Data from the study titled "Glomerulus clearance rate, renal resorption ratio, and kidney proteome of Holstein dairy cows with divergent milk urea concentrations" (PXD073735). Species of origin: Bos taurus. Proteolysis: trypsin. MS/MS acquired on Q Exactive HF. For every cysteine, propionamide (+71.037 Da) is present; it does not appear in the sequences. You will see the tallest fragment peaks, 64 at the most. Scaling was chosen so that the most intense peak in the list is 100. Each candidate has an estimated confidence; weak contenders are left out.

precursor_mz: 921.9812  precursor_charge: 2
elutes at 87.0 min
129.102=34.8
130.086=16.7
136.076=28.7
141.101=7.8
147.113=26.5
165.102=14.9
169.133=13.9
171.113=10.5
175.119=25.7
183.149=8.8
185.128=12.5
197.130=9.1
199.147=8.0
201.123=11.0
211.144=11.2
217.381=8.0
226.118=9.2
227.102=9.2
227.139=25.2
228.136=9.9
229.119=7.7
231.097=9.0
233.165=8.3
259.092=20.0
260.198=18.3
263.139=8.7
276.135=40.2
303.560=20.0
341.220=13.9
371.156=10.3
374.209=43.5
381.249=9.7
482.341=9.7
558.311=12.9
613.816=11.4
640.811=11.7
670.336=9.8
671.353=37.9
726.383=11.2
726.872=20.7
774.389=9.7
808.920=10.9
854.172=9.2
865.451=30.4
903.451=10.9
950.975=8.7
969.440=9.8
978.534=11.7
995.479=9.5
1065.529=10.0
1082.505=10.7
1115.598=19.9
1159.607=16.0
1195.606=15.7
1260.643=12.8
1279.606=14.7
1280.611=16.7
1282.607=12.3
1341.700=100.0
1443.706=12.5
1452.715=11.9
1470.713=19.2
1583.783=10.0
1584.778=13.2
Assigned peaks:
mz,ion
129.102,y1-H2O
130.086,y1-NH3
147.113,y1
199.147,a2
201.123,int IS
226.118,int QP
227.102,int PE
227.139,b2
231.097,int EE-CO
259.092,int EE
260.198,y2
276.135,int FQ
374.209,b3
558.311,y9²⁺
613.816,y10-H2O²⁺
671.353,y11²⁺
726.383,y12-H2O²⁺
726.872,y12-NH3²⁺
808.920,y13²⁺
865.451,y7
978.534,y8
1065.529,b9
1115.598,y9
1341.700,y11
1452.715,y12-NH3
1470.713,b12
1583.783,b13
1584.778,b13 M+1
Rank 1: (fo)-VVFQPEHISFEELLK
Reliability: 85%
Alternatives: anything else, 15%
PTMs: formylation on the N-terminus; Precursor mass error: -4.6 ppm; Share of listed intensity explained: 58%; Species: Bos taurus; Observed mass: 1841.948 Da; Order not shown by the fragments: V1-V2, P5-E6, F10-E12